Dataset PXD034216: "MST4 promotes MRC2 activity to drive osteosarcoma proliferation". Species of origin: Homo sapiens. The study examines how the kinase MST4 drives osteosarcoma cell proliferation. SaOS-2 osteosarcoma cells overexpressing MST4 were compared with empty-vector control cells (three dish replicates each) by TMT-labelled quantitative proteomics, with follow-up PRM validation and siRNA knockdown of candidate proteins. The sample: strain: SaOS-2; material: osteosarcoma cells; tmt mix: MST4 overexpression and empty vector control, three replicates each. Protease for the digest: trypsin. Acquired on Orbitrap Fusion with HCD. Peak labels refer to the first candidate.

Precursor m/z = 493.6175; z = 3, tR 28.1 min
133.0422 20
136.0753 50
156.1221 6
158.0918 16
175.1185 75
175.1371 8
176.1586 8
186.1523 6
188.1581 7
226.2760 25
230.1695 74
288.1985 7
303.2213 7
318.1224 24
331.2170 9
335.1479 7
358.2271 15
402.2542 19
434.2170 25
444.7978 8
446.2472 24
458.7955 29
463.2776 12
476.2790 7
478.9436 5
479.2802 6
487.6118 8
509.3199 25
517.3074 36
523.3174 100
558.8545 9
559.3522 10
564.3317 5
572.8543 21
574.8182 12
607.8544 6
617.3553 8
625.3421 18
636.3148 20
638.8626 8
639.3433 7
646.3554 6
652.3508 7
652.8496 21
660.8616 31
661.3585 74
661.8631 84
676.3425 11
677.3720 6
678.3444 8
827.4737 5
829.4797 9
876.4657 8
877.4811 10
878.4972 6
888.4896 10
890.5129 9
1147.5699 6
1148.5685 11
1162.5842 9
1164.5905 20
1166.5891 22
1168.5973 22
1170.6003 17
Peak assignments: y1 +R = 175.1185, y2 +C[+57.0215] = 335.1479, y3 +V = 434.2170, y5 +LE = 676.3425, y6++ +K[+229.1629] = 517.3074, y7++ +D = 574.8182, b1 +[+229.1629]-T = 331.2170, b2 +D = 446.2472, b3++ +K[+229.1629] = 402.2542, b4++ +L = 458.7955, b5++ +E = 523.3174, b6++ +V = 572.8543, y1-NH3 = 158.0918, y2-NH3 = 318.1224, a1 = 303.2213, precursor-H2O+++ = 487.6118, C(cam) immonium = 133.0422, cleaved tag = 230.1695
Likeliest peptide: [+229.1629]-TDK[+229.1629]LEVC[+57.0215]R (prob. 0.99)
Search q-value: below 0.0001
Protein match: Muscleblind-like protein 2 (MBNL2, Q5VZF2)
Residues: 176-183
Species: Homo sapiens
Observed mass: 1477.831 Da
Stretches of unproven order: none